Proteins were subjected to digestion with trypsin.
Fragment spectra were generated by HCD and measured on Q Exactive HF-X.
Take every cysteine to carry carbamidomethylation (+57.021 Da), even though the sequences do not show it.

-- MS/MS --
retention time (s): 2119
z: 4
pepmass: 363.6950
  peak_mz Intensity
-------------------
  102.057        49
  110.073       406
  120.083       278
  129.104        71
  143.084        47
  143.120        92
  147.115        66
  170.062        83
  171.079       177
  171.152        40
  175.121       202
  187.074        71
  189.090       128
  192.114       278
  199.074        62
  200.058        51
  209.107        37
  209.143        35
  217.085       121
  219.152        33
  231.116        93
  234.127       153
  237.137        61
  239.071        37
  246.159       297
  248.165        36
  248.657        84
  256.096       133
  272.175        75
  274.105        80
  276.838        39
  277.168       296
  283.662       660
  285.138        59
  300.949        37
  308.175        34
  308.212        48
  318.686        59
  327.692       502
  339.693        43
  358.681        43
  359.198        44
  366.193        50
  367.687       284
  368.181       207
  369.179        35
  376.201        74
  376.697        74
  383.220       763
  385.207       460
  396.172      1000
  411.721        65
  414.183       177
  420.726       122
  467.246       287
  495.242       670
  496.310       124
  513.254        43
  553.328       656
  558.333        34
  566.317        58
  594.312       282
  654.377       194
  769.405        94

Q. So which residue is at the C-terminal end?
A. R, arginine.

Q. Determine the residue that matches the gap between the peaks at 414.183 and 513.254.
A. Gap of 99.071 observed, consistent with residue mass 99.068 for valine (V).

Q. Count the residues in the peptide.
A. Its length is 13 residues.

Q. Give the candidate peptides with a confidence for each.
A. EFHVVADTGIHAR
Confidence in the match: 99%

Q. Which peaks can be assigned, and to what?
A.
mz,ion
102.057,a1
110.073,immonium H
120.083,immonium F
175.121,y1
187.074,internal-AD
189.090,internal-DT-CO
192.114,y3++
199.074,internal-DT-H2O
209.107,internal-HA
209.143,internal-HV-CO
217.085,internal-DT
237.137,internal-HV
246.159,y2
248.657,y4++
256.096,internal-DTG-H2O
274.105,internal-DTG
277.168,y5++
285.138,internal-FH
308.175,internal-GIH
318.686,y6-H2O++
327.692,y6++
366.193,y3-NH3
376.201,y7-H2O++
376.697,y7-NH3++
383.220,y3
385.207,y7++
396.172,b3-H2O
411.721,y8-H2O++
414.183,b3
420.726,y8++
495.242,b4-H2O
496.310,y4
513.254,b4
553.328,y5
594.312,b5-H2O
654.377,y6
769.405,y7